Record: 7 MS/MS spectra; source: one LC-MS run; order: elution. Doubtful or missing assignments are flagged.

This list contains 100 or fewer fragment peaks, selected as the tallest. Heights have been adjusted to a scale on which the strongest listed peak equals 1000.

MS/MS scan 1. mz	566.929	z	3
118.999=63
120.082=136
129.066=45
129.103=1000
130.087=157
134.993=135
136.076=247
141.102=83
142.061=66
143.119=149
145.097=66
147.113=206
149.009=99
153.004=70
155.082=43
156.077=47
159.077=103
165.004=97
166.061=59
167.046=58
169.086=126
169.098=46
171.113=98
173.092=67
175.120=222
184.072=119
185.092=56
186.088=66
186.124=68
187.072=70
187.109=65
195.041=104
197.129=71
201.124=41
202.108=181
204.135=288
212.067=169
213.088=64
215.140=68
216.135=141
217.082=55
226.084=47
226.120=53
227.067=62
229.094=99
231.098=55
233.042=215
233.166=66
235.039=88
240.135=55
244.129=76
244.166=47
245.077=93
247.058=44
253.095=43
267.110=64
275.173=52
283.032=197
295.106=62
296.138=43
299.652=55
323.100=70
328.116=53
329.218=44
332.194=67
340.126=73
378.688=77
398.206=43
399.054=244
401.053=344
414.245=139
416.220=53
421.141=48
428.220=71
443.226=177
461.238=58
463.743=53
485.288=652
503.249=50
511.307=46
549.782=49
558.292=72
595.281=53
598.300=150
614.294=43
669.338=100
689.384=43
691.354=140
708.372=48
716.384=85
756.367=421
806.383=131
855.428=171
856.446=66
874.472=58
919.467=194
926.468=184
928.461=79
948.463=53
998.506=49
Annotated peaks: 147.113 y1, 204.135 y2, 275.173 y3, 332.194 y4, 461.238 y5, 598.300 y6, 299.652 y6++, 669.338 y7, 756.367 y8, 378.688 y8++, 855.428 y9, 428.220 y9++, 926.468 y10, 463.743 y10++, 549.782 y12++, 229.094 b2, 129.103 y1-H2O, 130.087 y1-NH3, 186.124 y2-H2O, 187.109 y2-NH3, 443.226 y5-H2O, 212.067 b2-NH3, 340.126 b3-NH3, 186.088 int(GAG), 226.120 int(TAA-H2O), 244.129 int(TAA), 296.138 int(SAH)
Putative peptide: NNQDETAAVSAHT[Formyl]GAGK
Confidence in the match: good
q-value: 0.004
Residues whose order the peaks leave open: Q3-E5, T6-A7

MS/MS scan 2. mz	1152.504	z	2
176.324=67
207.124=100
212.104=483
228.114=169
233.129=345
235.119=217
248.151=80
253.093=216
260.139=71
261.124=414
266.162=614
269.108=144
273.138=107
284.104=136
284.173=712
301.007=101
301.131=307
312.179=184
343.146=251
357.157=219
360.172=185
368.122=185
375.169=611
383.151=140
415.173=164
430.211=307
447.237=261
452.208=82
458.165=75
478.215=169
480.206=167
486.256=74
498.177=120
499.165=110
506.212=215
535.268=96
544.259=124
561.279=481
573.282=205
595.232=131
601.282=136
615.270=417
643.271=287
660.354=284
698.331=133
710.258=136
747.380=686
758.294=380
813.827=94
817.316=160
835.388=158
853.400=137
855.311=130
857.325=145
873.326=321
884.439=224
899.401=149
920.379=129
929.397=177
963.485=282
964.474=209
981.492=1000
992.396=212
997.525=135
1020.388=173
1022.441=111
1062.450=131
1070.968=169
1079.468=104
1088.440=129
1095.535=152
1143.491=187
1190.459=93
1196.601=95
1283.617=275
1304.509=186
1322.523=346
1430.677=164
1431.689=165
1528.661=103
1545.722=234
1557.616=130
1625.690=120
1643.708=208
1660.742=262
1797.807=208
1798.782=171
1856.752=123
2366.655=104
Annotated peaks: 284.173 y2, 447.237 y3, 561.279 y4, 660.354 y5, 747.380 y6, 884.439 y7, 981.492 y8, 1095.535 y9, 1196.601 y10, 1283.617 y11, 1430.677 y12, 1545.722 y13, 1660.742 y14, 1797.807 y15, 899.401 y15++, 261.124 b2, 375.169 b3, 506.212 b4, 643.271 b5, 758.294 b6, 873.326 b7, 1020.388 b8, 1322.523 b11, 1856.752 b16, 266.162 y2-H2O, 430.211 y3-NH3, 544.259 y4-NH3, 963.485 y8-H2O, 964.474 y8-NH3, 1528.661 y13-NH3, 1643.708 y14-NH3, 357.157 b3-H2O, 855.311 b7-H2O, 1190.459 b10-H2O, 1304.509 b11-H2O, 813.827 b14-NH3++, 920.379 b16-NH3++, 233.129 a2, 478.215 a4, 615.270 a5, 992.396 a8, 1143.491 precursor-NH3++, 207.124 int(PH-CO), 212.104 int(PN), 235.119 int(PH), 253.093 int(HD), 269.108 int(MH), 301.131 int(YH), 343.146 int(PNM), 368.122 int(HDD), 383.151 int(NMH), 415.173 int(NYH), 480.206 int(PNMH), 498.177 int(NMHD), 499.165 int(MHDD), 535.268 int(PHSVN), 595.232 int(PNMHD), 698.331 int(PHSVNY), 710.258 int(PNMHDD), 1431.689 y12 M+1
Putative peptide: YPNMHDDFSTNPHSVNYHK via the M+1 peak
Confidence in the match: firm
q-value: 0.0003
Residues whose order the peaks leave open: Y1-P2, H18-K19

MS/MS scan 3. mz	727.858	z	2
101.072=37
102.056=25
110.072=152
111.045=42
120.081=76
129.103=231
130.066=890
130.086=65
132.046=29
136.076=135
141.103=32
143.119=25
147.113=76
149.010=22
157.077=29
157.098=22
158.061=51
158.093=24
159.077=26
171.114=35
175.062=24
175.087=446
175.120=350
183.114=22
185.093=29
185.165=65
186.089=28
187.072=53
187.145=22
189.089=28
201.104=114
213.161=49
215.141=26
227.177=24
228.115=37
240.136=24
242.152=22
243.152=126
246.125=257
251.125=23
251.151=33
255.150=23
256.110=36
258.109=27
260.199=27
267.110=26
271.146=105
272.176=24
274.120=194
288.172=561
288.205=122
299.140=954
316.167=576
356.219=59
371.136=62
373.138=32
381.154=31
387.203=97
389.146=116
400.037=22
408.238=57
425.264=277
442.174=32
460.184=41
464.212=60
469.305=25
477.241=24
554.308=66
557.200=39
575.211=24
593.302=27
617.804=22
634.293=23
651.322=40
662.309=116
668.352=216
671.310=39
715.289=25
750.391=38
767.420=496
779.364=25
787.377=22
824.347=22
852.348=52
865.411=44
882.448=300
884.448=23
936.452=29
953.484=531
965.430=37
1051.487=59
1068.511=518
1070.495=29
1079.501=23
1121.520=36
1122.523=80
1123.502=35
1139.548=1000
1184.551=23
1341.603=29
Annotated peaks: 175.120 y1, 288.205 y2, 425.264 y3, 554.308 y4, 668.352 y5, 767.420 y6, 882.448 y7, 953.484 y8, 477.241 y8++, 1068.511 y9, 1139.548 y10, 671.310 y11++, 316.167 b2, 387.203 b3, 158.093 y1-NH3, 408.238 y3-NH3, 651.322 y5-NH3, 750.391 y6-NH3, 936.452 y8-NH3, 1051.487 y9-NH3, 1122.523 y10-NH3, 662.309 y11-H2O++, 288.172 a2, 159.077 int(AD-CO), 187.072 int(AD), 246.125 int(W[Oxidation]A-CO), 251.151 int(HL), 258.109 int(ADA), 267.110 int(EH), 274.120 int(W[Oxidation]A), 373.138 int(ADAD), 381.154 int(NEH), 389.146 int(W[Oxidation]AD), 460.184 int(W[Oxidation]ADA), 102.056 imm. E, 110.072 imm. H
Putative peptide: LW[Oxidation]ADADVNEHLR
Confidence in the match: good
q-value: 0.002
Residues whose order the peaks leave open: none

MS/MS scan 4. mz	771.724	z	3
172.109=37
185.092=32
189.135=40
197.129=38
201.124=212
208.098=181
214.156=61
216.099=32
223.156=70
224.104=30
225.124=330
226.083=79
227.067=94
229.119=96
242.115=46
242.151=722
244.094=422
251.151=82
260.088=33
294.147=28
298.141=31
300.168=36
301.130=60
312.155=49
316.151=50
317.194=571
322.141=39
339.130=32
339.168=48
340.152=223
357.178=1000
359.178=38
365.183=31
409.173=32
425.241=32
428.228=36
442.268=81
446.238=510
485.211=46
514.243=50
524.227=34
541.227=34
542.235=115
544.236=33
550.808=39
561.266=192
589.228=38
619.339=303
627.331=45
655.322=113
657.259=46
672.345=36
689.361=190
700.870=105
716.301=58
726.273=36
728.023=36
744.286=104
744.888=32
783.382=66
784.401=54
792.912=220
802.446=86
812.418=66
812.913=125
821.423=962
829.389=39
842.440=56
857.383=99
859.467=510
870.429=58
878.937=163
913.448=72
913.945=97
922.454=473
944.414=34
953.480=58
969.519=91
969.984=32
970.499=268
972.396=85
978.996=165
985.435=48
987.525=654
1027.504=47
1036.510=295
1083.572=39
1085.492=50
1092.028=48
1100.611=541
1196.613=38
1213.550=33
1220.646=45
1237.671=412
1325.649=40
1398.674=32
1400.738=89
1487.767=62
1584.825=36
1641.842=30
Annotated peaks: 189.135 y1, 317.194 y2, 446.238 y3, 561.266 y4, 689.361 y5, 802.446 y6, 859.467 y7, 987.525 y8, 1100.611 y9, 550.808 y9++, 1237.671 y10, 619.339 y10++, 1400.738 y11, 700.870 y11++, 1487.767 y12, 1584.825 y13, 792.912 y13++, 1641.842 y14, 821.423 y14++, 878.937 y15++, 922.454 y16++, 978.996 y17++, 1036.510 y18++, 242.151 b2, 357.178 b3, 1213.550 b11, 812.913 b15++, 172.109 y1-NH3, 300.168 y2-NH3, 428.228 y3-H2O, 544.236 y4-NH3, 842.440 y7-NH3, 969.519 y8-H2O, 970.499 y8-NH3, 1220.646 y10-NH3, 784.401 y13-NH3++, 812.418 y14-H2O++, 870.429 y15-NH3++, 913.448 y16-H2O++, 913.945 y16-NH3++, 969.984 y17-H2O++, 1027.504 y18-H2O++, 1092.028 y19-NH3++, 225.124 b2-NH3, 339.168 b3-H2O, 340.152 b3-NH3, 214.156 a2, 185.092 int(PS), 201.124 int(IS), 216.099 int(QD-CO), 223.156 int(HI-CO), 224.104 int(GPS-H2O), 229.119 int(DI), 242.115 int(GPS), 244.094 int(QD), 251.151 int(HI), 260.088 int(SDG), 298.141 int(DIS-H2O), 301.130 int(YH), 316.151 int(DIS)
Putative peptide: LQDISDGPSYHIQGLKDEQR[Methyl]
Confidence in the match: good
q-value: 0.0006
Residues whose order the peaks leave open: L1-Q2

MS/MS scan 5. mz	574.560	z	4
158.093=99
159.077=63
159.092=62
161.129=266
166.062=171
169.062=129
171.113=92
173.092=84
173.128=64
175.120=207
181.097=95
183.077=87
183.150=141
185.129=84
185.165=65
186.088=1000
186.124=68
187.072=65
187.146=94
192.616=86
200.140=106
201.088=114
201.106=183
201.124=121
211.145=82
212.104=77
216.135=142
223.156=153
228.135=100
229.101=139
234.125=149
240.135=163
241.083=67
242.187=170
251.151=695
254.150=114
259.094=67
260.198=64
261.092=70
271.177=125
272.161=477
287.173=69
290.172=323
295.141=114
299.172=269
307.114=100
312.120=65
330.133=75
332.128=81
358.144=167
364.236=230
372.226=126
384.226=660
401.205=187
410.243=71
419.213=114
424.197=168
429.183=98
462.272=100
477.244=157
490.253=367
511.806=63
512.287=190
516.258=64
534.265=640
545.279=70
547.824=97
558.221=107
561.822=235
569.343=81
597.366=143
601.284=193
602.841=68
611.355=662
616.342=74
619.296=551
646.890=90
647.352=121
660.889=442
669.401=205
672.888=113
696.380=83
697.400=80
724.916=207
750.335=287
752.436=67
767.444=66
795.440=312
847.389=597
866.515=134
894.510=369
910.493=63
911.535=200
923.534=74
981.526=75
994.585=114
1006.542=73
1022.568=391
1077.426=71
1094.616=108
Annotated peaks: 290.172 y2, 419.213 y3, 490.253 y4, 619.296 y5, 750.335 y6, 847.389 y7, 424.197 y7++, 186.088 b2, 299.172 b3, 752.436 b7, 512.287 b9++, 561.822 b10++, 611.355 b11++, 660.889 b12++, 724.916 b13++, 272.161 y2-H2O, 401.205 y3-H2O, 201.106 y3-H2O++, 601.284 y5-H2O, 169.062 b2-NH3, 410.243 b4-NH3, 254.150 b5-NH3++, 1006.542 b9-NH3, 602.841 b11-NH3++, 158.093 a2, 271.177 a3, 173.092 int(EA-CO), 183.077 int(EA-H2O), 183.150 int(PL-CO), 200.140 int(NI-CO), 201.088 int(EA), 211.145 int(PL), 228.135 int(NI), 229.101 int(PM), 242.187 int(IK), 261.092 int(ME), 312.120 int(EAE-H2O), 330.133 int(EAE), 332.128 int(MEA), 358.144 int(PME), 429.183 int(PMEA), 558.221 int(PMEAE)
Putative peptide: ANIKPLDDRVVVQPMEAEE[Methyl]K
Confidence in the match: fair
Alternatives: ANIKPLDDRVVVQPMEAEEK[Methyl] - speculative
Too few site-determining ions to place the modification firmly.

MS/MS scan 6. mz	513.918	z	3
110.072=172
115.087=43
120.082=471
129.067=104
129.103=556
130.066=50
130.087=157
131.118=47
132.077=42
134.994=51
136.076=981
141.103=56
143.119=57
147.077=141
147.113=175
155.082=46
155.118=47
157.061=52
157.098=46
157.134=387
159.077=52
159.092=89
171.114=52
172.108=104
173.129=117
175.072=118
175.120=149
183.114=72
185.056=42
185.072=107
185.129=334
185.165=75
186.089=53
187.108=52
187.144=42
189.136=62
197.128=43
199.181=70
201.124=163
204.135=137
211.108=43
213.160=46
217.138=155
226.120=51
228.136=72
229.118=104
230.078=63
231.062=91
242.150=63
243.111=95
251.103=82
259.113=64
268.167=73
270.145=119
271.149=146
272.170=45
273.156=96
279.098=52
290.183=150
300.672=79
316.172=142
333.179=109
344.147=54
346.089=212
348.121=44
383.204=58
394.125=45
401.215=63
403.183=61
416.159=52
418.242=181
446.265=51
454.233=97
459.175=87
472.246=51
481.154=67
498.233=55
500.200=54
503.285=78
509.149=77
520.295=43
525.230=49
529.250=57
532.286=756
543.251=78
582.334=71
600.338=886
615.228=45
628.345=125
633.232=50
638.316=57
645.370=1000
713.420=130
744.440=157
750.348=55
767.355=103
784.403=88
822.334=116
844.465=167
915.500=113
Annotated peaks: 189.136 y1, 290.183 y2, 418.242 y3, 532.286 y4, 645.370 y5, 744.440 y6, 175.072 b2, 403.183 b4, 172.108 y1-NH3, 272.170 y2-H2O, 273.156 y2-NH3, 401.215 y3-NH3, 628.345 y5-NH3, 157.061 b2-H2O, 270.145 b3-H2O, 500.200 b5-H2O, 615.228 b6-H2O, 147.077 a2, 344.147 int(IDD), 346.089 int(DDD), 394.125 int(DDY), 459.175 int(IDDD), 136.076 imm. Y
Putative peptide: SSIDDDYVLNQTR[Methyl]
Confidence in the match: good
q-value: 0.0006
Residues whose order the peaks leave open: I3-D4, D5-Y7

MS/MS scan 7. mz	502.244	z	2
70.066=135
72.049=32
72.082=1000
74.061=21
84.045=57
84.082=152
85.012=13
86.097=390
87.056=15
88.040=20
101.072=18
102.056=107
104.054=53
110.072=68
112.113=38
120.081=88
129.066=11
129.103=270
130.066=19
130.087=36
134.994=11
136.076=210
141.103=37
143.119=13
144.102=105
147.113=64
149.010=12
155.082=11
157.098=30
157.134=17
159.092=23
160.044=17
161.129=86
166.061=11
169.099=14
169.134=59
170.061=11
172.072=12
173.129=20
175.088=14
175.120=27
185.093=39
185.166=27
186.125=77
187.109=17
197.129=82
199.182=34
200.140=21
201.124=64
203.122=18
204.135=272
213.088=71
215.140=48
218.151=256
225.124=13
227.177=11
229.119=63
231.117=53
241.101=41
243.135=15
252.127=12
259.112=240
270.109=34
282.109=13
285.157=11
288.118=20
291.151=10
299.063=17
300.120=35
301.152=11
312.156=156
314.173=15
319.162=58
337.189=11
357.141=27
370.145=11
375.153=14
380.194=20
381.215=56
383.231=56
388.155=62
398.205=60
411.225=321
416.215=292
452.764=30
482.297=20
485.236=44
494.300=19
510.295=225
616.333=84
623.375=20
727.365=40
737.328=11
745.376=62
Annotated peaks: 147.113 y1, 204.135 y2, 319.162 y3, 416.215 y4, 252.127 y5++, 616.333 y6, 745.376 y7, 160.044 b1, 259.112 b2, 388.155 b3, 129.103 y1-H2O, 130.087 y1-NH3, 186.125 y2-H2O, 187.109 y2-NH3, 301.152 y3-H2O, 398.205 y4-H2O, 485.236 y5-H2O, 727.365 y7-H2O, 241.101 b2-H2O, 370.145 b3-H2O, 231.117 a2, 157.098 int(SP-CO), 173.129 int(IS-CO), 185.093 int(SP), 201.124 int(IS), 213.088 int(PD), 215.140 int(EI-CO), 225.124 int(EI-H2O), 229.119 int(VE), 243.135 int(EI), 270.109 int(PDG), 282.109 int(SPD-H2O), 300.120 int(SPD), 357.141 int(SPDG), 70.066 imm. P, 72.082 imm. V, 84.045 imm. E-H2O, 84.082 imm. K-NH3, 86.097 imm. L/I, 88.040 imm. D, 102.056 imm. E, 104.054 imm. M
Putative peptide: [Formyl]-MVEISPDGK
Confidence in the match: good
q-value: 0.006
Residues whose order the peaks leave open: none

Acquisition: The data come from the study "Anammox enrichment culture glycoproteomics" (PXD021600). Organisms in this study: Candidatus Kuenenia stuttgartensis and Candidatus Brocadia sapporoensis. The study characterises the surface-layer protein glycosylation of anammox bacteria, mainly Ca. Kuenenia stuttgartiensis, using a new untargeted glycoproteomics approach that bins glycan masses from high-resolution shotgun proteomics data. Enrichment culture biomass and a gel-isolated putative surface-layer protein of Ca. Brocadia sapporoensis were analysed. Sample conditions: material: enrichment culture biomass. Digestion: trypsin. Fragmentation: HCD; instrument: Q Exactive.